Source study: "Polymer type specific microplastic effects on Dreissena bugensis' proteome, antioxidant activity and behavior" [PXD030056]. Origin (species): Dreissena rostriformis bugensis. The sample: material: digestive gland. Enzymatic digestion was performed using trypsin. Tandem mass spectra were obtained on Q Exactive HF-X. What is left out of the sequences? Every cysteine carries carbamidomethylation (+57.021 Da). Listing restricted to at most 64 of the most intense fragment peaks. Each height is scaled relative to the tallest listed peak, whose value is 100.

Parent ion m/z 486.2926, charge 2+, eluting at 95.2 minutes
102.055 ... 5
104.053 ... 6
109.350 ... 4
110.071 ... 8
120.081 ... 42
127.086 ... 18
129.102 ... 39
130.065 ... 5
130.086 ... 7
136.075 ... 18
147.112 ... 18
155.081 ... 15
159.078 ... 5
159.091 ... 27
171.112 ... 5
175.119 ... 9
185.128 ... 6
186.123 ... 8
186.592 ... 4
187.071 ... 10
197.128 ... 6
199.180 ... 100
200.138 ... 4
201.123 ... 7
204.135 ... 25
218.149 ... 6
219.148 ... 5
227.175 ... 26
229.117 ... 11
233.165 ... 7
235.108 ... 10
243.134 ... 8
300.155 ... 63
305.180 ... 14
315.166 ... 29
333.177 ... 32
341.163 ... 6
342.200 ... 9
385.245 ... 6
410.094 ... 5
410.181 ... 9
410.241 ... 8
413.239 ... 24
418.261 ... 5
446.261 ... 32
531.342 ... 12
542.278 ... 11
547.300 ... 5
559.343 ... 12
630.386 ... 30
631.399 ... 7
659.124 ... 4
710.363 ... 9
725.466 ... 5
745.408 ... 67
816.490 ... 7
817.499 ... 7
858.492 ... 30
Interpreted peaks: 147.112 is y1 +K, 204.135 is y2 +G, 333.177 is y3 +E, 446.261 is y4 +L, 559.343 is y5 +L, 630.386 is y6 +A, 745.408 is y7 +D, 858.492 is y8 +L, 227.175 is b2 +IL, 342.200 is b3 +D, 413.239 is b4 +A, 129.102 is y1-H2O, 130.086 is y1-NH3, 186.123 is y2-H2O, 315.166 is y3-H2O, 199.180 is a2, 385.245 is a4, 185.128 is int. AL, 187.071 is int. DA, 201.123 is int. LD-CO, 229.117 is int. LD, 243.134 is int. LE, 300.155 is int. LDA, 102.055 is Imm-E
Top candidate: ILDALLEGK - 0.99
PTMs: none
Chemical formula: C44H78N10O14
Precursor error: +0.8 ppm
Matched intensity: 66%